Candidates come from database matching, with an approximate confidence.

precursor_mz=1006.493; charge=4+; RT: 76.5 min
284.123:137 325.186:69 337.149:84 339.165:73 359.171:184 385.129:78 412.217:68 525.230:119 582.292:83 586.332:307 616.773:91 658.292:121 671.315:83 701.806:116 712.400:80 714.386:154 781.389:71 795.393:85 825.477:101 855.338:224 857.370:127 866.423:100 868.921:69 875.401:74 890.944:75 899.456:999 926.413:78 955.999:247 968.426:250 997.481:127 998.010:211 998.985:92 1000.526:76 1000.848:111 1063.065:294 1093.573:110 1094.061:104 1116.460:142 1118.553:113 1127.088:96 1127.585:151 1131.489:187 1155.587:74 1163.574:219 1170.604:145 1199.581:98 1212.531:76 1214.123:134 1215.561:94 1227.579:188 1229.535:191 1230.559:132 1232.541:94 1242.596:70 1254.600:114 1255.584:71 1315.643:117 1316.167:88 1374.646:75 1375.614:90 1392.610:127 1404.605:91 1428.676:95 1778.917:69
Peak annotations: -
Peptide matches: no reliable match
Observed mass: 4021.943 Da

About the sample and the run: The sample is from Homo sapiens. Sample details: material: wound fluid; clinical group: fingertip amputation wound; treatment: silicone finger cap. The protease here was trypsin. The peptides were measured on Q Exactive HF.